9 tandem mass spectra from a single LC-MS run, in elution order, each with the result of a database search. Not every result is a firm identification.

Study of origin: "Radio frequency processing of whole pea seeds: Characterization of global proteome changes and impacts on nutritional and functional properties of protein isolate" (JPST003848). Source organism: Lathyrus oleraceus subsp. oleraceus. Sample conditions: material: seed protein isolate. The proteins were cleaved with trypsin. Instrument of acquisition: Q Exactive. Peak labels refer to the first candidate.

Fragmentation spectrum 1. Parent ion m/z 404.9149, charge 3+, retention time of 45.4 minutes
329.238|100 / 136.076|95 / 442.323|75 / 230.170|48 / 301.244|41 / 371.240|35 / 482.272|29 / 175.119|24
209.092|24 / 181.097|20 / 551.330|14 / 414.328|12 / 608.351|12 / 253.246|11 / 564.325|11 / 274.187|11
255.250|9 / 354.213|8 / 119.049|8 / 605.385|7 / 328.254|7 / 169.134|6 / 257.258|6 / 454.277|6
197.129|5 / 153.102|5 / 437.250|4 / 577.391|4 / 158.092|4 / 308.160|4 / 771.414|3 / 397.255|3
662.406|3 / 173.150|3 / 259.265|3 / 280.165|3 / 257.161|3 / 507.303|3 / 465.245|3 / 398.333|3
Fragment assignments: 175.119 y1; 274.187 y2; 371.240 y3; 454.277 y4; 551.330 y5; 608.351 y6; 771.414 y7; 329.238 b1; 442.323 b2; 605.385 b3; 662.406 b4; 158.092 y1-NH3; 257.161 y2-NH3; 354.213 y3-NH3; 437.250 y4-NH3; 301.244 a1; 414.328 a2; 577.391 a3; 153.102 internal-PT(-18.01)-CO; 169.134 internal-PV-CO; 181.097 internal-PT(-18.01); 197.129 internal-PV; 280.165 internal-T(-18.01)PV; 136.076 immonium Y; 230.170 cleaved tag
Possible identities:
#1 (+229.16)-VLYGPT(-18.01)PVR, 90%
Share of listed intensity explained: 81%

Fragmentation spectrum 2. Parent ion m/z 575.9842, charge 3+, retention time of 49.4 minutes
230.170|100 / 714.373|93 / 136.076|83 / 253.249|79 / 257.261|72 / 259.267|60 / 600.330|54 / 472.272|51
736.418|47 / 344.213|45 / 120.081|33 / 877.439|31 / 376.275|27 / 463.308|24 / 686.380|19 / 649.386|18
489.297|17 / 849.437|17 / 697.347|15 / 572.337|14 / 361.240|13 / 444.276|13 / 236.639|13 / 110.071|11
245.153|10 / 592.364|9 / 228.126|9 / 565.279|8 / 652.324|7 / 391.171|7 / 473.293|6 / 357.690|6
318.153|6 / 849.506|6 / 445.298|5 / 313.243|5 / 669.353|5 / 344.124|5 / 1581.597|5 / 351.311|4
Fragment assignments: 376.275 y1; 445.298 y2; 592.364 y3; 649.386 y4; 736.418 y5; 849.506 y6; 344.213 b1; 472.272 b2; 600.330 b3; 714.373 b4; 877.439 b5; 697.347 b4-NH3; 444.276 a2; 572.337 a3; 686.380 a4; 849.437 a5; 120.081 immonium F; 136.076 immonium Y; 230.170 cleaved tag
Possible identities:
#1 (+229.16)-NQQNYLSGFS(-18.01)K(+229.16), 55%
#2 (+229.16)-NQQNYLS(-18.01)GFSK(+229.16), 5%

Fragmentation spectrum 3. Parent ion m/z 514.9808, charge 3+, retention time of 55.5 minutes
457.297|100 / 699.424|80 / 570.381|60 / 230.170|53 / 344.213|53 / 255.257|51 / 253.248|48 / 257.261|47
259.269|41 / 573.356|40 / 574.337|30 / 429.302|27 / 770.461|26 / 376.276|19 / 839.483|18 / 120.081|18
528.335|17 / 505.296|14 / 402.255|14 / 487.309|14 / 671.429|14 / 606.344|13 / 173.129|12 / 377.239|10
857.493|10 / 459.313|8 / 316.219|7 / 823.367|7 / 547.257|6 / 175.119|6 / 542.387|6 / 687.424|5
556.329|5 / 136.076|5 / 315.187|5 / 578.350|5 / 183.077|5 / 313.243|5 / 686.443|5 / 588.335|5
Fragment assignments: 376.276 y1; 459.313 y2; 573.356 y3; 686.443 y4; 344.213 b1; 457.297 b2; 570.381 b3; 699.424 b4; 770.461 b5; 857.493 b6; 556.329 y3-NH3; 839.483 b6-H2O; 316.219 a1; 429.302 a2; 542.387 a3; 671.429 a4; 230.170 cleaved tag
Possible identities:
#1 (+229.16)-NILEASLNT(-18.01)K(+229.16), 90%
Share of listed intensity explained: 58%

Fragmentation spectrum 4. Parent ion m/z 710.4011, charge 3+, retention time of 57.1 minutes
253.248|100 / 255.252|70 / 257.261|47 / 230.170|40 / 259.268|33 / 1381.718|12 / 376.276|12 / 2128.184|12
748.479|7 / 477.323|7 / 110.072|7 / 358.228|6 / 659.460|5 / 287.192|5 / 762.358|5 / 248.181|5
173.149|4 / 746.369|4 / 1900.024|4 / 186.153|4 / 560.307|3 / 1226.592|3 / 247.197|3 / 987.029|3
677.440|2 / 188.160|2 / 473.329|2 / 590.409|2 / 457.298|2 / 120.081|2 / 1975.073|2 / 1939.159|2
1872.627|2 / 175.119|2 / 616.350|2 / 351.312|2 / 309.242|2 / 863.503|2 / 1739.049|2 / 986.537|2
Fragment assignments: 376.276 y1; 477.323 y2; 590.409 y3; 677.440 y4; 748.479 y5; 863.503 y6; 287.192 b1; 358.228 b2; 560.307 b3; 762.358 b5; 1381.718 b8; 120.081 immonium F; 230.170 cleaved tag
Possible identities:
#1 (+229.16)-GAW(+15.99)SDK(+229.16)FDASLTK(+229.16), 75%

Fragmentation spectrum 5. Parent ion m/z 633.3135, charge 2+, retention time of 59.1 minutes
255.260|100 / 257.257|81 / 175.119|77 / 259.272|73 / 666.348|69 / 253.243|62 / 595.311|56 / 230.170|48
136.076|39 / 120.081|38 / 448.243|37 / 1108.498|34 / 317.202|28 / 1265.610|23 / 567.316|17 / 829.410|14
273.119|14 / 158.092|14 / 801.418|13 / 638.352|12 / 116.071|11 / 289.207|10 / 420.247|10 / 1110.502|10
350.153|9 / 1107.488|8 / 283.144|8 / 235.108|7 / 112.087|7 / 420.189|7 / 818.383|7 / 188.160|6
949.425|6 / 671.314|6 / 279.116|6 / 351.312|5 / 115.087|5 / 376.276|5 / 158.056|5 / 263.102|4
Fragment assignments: 175.119 y1; 671.314 y5; 818.383 y6; 949.425 y7; 317.202 b1; 448.243 b2; 595.311 b3; 666.348 b4; 829.410 b5; 158.092 y1-NH3; 273.119 y2-NH3; 420.189 y3-NH3; 289.207 a1; 420.247 a2; 567.316 a3; 638.352 a4; 801.418 a5; 1265.610 precursor; 235.108 internal-AY; 263.102 internal-FD; 279.116 internal-MF; 350.153 internal-MFA; 112.087 immonium R-NH3; 120.081 immonium F; 136.076 immonium Y; 230.170 cleaved tag
Possible identities:
#1 (+229.16)-SMFAYFDR, 99%
Share of listed intensity explained: 58%
From protein: Ferritin (KIW84_034092, A0A9D5B423)
Protein positions: 107-114
Species: Pisum sativum

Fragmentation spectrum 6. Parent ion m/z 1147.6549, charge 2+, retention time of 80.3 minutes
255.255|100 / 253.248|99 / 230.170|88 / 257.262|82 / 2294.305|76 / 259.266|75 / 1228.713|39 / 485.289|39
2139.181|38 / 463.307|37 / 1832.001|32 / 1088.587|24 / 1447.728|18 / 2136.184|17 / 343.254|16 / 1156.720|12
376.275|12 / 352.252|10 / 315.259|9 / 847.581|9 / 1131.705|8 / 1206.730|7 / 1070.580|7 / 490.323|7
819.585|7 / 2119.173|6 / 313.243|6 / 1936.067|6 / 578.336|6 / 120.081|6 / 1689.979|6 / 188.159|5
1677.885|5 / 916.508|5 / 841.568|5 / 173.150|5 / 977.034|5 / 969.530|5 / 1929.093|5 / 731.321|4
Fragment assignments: 376.275 y1; 463.307 y2; 578.336 y3; 1088.587 y7; 1447.728 y10; 343.254 b1; 490.323 b2; 847.581 b3; 1206.730 b6; 1832.001 b11; 916.508 b11^2; 315.259 a1; 819.585 a3; 2294.305 precursor; 120.081 immonium F; 230.170 cleaved tag
Possible identities:
#1 (+229.16)-LFK(+229.16)PFDELFVDSK(+229.16) plus a sodium ion in place of a proton (+21.982 Da), site not determined, 90%

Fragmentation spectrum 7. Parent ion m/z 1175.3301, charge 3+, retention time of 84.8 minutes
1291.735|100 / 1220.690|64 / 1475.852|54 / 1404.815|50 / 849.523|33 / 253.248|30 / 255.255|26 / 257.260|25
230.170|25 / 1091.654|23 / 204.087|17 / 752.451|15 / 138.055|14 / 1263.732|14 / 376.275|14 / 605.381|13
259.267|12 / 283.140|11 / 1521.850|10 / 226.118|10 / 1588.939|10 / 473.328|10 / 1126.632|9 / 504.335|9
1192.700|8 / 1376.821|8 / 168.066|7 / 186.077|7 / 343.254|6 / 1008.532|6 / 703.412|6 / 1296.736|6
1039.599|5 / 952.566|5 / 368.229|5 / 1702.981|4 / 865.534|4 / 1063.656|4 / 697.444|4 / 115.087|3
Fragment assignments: 376.275 y1; 504.335 y2; 605.381 y3; 752.451 y4; 865.534 y5; 952.566 y6; 1039.599 y7; 1126.632 y8; 1296.736 y10; 1521.850 y12; 849.523 b3; 1091.654 b5; 1220.690 b6; 1291.735 b7; 1404.815 b8; 1475.852 b9; 1588.939 b10; 1702.981 b11; 1063.656 a5; 1192.700 a6; 1263.732 a7; 1376.821 a8; 226.118 internal-PQ; 283.140 internal-PQG; 230.170 cleaved tag
Possible identities:
#1 (+229.16)-FK(+229.16)DLEEAIALNNSVPQGLSSSIFTQK(+229.16), 99%
Share of listed intensity explained: 74%

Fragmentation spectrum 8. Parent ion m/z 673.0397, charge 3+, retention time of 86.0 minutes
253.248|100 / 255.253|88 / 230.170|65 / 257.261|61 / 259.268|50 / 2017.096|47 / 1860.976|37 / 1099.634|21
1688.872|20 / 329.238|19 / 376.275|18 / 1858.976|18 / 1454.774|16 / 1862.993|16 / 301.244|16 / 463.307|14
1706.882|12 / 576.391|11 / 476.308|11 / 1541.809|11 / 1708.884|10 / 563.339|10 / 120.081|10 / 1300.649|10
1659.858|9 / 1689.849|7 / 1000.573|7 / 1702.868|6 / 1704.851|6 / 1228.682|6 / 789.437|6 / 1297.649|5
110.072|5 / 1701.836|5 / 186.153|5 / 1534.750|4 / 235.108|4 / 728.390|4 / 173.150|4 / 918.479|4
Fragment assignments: no assignments
Possible identities: none found

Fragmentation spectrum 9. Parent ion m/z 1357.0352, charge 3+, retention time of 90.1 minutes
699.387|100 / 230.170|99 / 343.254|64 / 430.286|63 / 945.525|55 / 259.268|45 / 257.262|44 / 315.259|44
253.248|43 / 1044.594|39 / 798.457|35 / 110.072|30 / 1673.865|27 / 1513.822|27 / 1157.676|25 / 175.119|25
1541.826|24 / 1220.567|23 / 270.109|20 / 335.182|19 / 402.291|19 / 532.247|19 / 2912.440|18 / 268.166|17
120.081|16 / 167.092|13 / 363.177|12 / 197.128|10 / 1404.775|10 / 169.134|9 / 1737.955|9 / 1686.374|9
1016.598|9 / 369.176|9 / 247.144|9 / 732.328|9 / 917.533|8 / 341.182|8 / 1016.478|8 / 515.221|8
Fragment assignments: no assignments
Possible identities: no peptide assigned